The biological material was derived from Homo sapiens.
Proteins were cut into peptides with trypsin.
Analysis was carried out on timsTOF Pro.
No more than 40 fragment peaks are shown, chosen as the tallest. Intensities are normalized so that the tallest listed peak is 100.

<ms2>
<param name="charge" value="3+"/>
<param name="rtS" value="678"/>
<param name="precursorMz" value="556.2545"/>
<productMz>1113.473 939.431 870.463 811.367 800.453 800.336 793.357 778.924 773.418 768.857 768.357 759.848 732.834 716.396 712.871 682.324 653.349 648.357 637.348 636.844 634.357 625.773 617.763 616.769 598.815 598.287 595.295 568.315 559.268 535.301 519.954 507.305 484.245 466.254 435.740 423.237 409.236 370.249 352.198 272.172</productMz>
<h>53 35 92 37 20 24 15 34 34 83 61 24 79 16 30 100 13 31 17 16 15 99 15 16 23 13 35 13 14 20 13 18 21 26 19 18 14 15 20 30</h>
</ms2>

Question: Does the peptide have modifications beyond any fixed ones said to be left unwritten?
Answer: Yes, the peptide bears propionamide on C6.

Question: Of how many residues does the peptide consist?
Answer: 14 residues.

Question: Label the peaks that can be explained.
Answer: y2 +PR = 272.172 | y3 +H = 409.236 | y4 +G = 466.254 | y5 +E = 595.295 | y6 +S = 682.324 | y7 +E = 811.367 | y8 +Q = 939.431 | y9 +C[+71.0371] = 1113.473 | y10^2 +H = 625.773 | y12^2 +TL = 732.834 | y13^2 +A = 768.357 | y7-H2O = 793.357 | y10-H2O^2 = 616.769 | y13-NH3^2 = 759.848 | int TLH = 352.198 | int ATLH = 423.237 | y13^2 iso1 = 768.857

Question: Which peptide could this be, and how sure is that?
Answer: {"MATLHC[+71.0371]QESEGHPR": 0.99}

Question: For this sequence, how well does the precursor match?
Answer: Calc. m/z 556.2523, error +3.9 ppm.

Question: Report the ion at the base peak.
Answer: The ion observed at m/z 682.324 is y6. It represents the last 6 residues (SEGHPR), charge 1+.

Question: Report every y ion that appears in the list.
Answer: y2, y3, y4, y5, y6, y7, y8, y9, y10, y12 and y13.